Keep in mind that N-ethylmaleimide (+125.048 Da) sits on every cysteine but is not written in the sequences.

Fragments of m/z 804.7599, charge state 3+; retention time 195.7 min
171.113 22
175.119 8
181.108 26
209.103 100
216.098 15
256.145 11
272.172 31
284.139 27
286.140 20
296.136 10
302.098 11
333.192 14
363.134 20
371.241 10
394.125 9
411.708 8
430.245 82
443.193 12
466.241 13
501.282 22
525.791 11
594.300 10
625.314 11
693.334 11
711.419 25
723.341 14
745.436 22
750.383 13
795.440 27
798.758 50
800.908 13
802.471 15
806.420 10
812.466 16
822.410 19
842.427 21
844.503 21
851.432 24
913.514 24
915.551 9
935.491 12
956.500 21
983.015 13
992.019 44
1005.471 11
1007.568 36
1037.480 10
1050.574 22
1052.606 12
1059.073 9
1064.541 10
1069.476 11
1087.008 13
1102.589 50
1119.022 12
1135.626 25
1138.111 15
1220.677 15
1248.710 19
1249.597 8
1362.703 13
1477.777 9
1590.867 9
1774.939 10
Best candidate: HASGLQEVLEQGLHTTPIAPWK
Match probability: 99%
Elemental formula: C109H170N30O32
Monoisotopic mass: 2411.2597 Da
Share of listed intensity explained: 70%
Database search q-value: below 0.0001
Organism: Drosophila melanogaster
Order taken from the database: G4-L5, P17-I18, W21-K22
Fragment matches: 333.192 is y2, 430.245 is y3, 501.282 is y4, 711.419 is y6, 812.466 is y7, 913.514 is y8, 1050.574 is y9, 525.791 is y9++, 1220.677 is y11, 1477.777 is y13, 1590.867 is y14, 1059.073 is y19++, 1102.589 is y20++, 1138.111 is y21++, 209.103 is b2, 296.136 is b3, 466.241 is b5, 594.300 is b6, 723.341 is b7, 822.410 is b8, 411.708 is b8++, 935.491 is b9, 1064.541 is b10, 625.314 is b12++, 1362.703 is b13, 750.383 is b14++, 800.908 is b15++, 851.432 is b16++, 956.500 is b18++, 992.019 is b19++, 795.440 is y7-NH3, 842.427 is b16-H2O++, 983.015 is b19-H2O++, 181.108 is a2, 798.758 is prec-H2O+++, 171.113 is int(GL), 216.098 is int(ASG), 256.145 is int(PW-CO), 284.139 is int(PW)

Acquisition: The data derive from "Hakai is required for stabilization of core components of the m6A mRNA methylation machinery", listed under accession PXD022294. Organism of origin: Drosophila melanogaster. Recorded for this sample: strain: S2R+; material: cells; genotype: control knockdown (lacZ dsRNA). Peptides were generated by digestion with trypsin. Acquisition details: instrument Q Exactive Plus, fragmentation HCD.